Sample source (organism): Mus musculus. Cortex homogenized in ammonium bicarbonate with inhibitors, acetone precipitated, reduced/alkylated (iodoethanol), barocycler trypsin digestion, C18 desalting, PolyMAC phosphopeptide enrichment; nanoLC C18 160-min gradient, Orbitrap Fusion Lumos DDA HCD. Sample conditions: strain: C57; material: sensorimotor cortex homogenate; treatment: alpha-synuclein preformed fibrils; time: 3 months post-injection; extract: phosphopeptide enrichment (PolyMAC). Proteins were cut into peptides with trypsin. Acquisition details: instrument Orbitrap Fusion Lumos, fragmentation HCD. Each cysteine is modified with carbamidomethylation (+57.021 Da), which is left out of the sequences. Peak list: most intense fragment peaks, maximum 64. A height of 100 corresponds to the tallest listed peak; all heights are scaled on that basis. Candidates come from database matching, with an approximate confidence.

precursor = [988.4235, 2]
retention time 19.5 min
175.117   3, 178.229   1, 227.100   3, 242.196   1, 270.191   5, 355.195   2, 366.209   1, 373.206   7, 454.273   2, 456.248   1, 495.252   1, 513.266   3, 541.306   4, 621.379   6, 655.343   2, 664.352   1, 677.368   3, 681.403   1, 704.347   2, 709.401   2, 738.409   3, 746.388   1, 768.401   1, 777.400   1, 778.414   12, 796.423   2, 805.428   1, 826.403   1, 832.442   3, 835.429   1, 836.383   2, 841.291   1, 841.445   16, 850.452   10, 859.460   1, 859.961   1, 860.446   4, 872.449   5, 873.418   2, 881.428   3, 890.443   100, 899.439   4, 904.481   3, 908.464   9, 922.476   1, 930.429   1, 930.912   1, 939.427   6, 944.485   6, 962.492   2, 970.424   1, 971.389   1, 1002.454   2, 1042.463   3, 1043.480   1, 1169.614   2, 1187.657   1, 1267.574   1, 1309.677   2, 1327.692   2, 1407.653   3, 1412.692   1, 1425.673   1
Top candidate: RLPSSPAS(ph)PS(ph)PKGT(ph)PEK
Conf.: strong, 90%
Alternative assignments: none found
Mods: phosphorylation on S8, phosphorylation on S10 and phosphorylation on T14
Elemental formula: C75H129N22O34P3
Theoretical neutral mass: 1974.8254 Da
Mass error: +3.5 ppm
From protein: Band 4.1-like protein 1 (Epb41l1, Q9Z2H5)
Protein positions: 537-553
Taxon: Mus musculus
Neutral mass: 1974.832 Da
Fragment matches: 373.206 -> y3, 836.383 -> y7, 270.191 -> b2, 454.273 -> b4, 541.306 -> b5, 709.401 -> b7, 355.195 -> y3-H2O, 456.248 -> y4-H3PO4, 513.266 -> y5-H3PO4, 738.409 -> y7-H3PO4, 1002.454 -> y9-H3PO4, 778.414 -> b8-H3PO4, 1042.463 -> b10-H3PO4, 242.196 -> a2, 681.403 -> a7, 939.427 -> prec-H3PO4 2+